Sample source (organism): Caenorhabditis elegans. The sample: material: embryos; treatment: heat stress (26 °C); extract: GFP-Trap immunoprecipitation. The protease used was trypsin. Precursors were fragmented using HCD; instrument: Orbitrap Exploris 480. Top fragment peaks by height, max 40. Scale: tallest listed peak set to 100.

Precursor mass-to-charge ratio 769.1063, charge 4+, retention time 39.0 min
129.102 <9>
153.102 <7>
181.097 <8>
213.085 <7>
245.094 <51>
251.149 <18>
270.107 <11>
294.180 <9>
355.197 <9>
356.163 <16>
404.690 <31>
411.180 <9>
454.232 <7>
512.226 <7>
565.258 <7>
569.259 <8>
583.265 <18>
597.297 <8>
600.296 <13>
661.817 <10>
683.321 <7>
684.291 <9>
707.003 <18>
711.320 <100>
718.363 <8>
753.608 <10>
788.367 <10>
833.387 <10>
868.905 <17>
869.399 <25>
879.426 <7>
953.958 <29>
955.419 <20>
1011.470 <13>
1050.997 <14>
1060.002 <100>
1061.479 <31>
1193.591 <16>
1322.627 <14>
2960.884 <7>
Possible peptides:
- LHC[Carbamidomethyl]TAQPM[Oxidation]PDGLADDIEGGTVNARDEFK [high]
Mods: carbamidomethylation on C3 and oxidation on M8 | Elemental formula: C128H201N37O47S2 | Precursor mass error: +1.4 ppm | Source protein: Elongation factor 2 (eef-2, P29691) | Position in protein: 596-623 | Taxon: Caenorhabditis elegans
Fragment assignments: 129.102 y1-H2O, 213.085 internal PD, 245.094 internal PM[Oxidation], 251.149 b2, 270.107 internal PDG, 294.180 y2, 356.163 b6++, 404.690 b7++, 411.180 b3, 512.226 b4, 565.258 b5-H2O, 569.259 internal PDGLAD, 583.265 b5, 597.297 y11++, 661.817 y12++, 707.003 y20+++, 711.320 b6, 718.363 y13++, 788.367 y22+++, 833.387 y15++, 868.905 y16++, 869.399 y16++ iso1, 879.426 y7, 953.958 y18++, 955.419 b8, 1011.470 y19++, 1050.997 y20-H2O++, 1060.002 y20++, 1193.591 y11, 1322.627 y12